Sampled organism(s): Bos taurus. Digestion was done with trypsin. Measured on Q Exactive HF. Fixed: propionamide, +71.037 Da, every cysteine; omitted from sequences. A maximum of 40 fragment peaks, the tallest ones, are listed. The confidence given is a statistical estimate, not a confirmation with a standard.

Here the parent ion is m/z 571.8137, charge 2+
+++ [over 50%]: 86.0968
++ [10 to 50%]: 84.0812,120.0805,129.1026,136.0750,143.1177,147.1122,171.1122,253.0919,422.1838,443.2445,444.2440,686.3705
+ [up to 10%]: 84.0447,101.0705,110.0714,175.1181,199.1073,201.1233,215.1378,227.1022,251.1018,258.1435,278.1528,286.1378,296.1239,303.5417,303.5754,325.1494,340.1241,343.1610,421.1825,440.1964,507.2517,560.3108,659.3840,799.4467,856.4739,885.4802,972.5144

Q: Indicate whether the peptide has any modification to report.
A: No, there is none to report.

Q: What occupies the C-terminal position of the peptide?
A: K, lysine.

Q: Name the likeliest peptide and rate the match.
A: LGSPEVINWK (prob. 0.99)

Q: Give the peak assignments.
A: 84.0447 -> Imm-E-18; 84.0812 -> Imm-K-17; 86.0968 -> Imm-L/I; 129.1026 -> y1-18; 143.1177 -> a2; 147.1122 -> y1; 171.1122 -> b2; 199.1073 -> int(PE-28); 227.1022 -> int(PE); 258.1435 -> b3; 443.2445 -> y7(2+); 659.3840 -> y5; 885.4802 -> y7; 972.5144 -> y8

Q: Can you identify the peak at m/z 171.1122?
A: It is b2 at m/z 171.1122: the first 2 residues (LG), charge 1+.

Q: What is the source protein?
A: Glycine N-acyltransferase-like protein (LOC518623, F1MXS3), residues 89 to 98; number of other genes with the same peptide: 1.

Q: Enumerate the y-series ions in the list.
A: y1, y5, y7 and y8.